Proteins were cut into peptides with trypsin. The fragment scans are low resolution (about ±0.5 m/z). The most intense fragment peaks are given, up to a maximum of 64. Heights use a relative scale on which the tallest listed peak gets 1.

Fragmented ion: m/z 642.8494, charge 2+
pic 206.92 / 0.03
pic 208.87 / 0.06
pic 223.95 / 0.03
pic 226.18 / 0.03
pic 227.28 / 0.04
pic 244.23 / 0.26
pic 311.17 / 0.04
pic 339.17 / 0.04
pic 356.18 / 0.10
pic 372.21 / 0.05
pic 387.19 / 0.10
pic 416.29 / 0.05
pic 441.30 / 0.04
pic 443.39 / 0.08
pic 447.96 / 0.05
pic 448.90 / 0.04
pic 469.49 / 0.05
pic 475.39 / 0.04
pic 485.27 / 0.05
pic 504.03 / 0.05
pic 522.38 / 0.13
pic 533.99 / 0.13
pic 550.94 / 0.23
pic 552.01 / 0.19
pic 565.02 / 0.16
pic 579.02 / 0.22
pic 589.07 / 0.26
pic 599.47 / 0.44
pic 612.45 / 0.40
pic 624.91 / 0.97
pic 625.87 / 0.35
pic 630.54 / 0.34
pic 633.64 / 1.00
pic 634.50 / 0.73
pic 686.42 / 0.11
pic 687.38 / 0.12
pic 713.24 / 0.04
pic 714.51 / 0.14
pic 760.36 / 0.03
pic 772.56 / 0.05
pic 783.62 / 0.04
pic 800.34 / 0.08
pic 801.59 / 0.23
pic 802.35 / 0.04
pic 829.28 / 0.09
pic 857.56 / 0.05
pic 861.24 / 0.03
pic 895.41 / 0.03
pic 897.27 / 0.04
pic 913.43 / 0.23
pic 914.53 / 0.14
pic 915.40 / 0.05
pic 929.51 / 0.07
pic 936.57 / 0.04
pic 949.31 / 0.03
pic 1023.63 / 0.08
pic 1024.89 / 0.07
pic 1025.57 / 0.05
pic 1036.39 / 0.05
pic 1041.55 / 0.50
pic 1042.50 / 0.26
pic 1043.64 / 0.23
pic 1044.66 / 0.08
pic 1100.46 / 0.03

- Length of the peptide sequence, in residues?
  Residue count: 12.

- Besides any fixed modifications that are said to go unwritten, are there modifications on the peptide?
  No reportable modification.

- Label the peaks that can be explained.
  226.18: y2-H2O; 227.28: y2-NH3; 244.23: y2; 339.17: b4-NH3; 356.18: b4; 372.21: y3; 485.27: y4; 522.38: y9^2+; 550.94: y10^2+; 599.47: y5; 633.64: precursor-H2O^2+; 686.42: b7; 714.51: y6; 800.34: b8; 801.59: y7; 895.41: b9-H2O; 913.43: b9; 914.53: b9 13C; 929.51: y8; 1023.63: b10-H2O; 1025.57: y9-H2O; 1041.55: b10; 1042.50: b10 13C; 1043.64: y9; 1044.66: y9 13C

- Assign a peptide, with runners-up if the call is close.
  SPGNKSDNIKPK
Estimated probability: 99%
Not ruled out: n/a

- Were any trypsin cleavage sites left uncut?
  1 (after K5).

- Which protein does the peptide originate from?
  Survival motor neuron protein (SMN1, Q16637), residues 175 to 186.